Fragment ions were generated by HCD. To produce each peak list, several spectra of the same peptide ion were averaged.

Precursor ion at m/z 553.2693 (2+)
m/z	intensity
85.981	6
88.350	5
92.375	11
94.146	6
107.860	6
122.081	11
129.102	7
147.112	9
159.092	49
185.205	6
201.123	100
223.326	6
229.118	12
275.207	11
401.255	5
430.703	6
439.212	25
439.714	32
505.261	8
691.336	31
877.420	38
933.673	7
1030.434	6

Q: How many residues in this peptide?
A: Residue count: 8.

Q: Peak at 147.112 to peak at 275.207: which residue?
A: Difference 128.095, in line with lysine (K) (residue mass 128.095).

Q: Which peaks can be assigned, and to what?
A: y1 147.112, y2 275.207, y4 505.261, y5 691.336, y6 877.420, y6++ 439.212, b2 229.118, y1-H2O 129.102, y6-NH3++ 430.703, a2 201.123, imm W 159.092

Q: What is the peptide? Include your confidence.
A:
#1 DIWWDDKK (confident, 99%)

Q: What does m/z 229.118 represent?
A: The peak at m/z 229.118 is the ion b2, which here means the first 2 residues (DI), charge 1+.

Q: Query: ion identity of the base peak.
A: The peak at m/z 201.123 is the ion a2, which here means the first 2 residues (DI), charge 1+, minus CO.

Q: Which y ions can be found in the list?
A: y1, y2, y4, y5 and y6.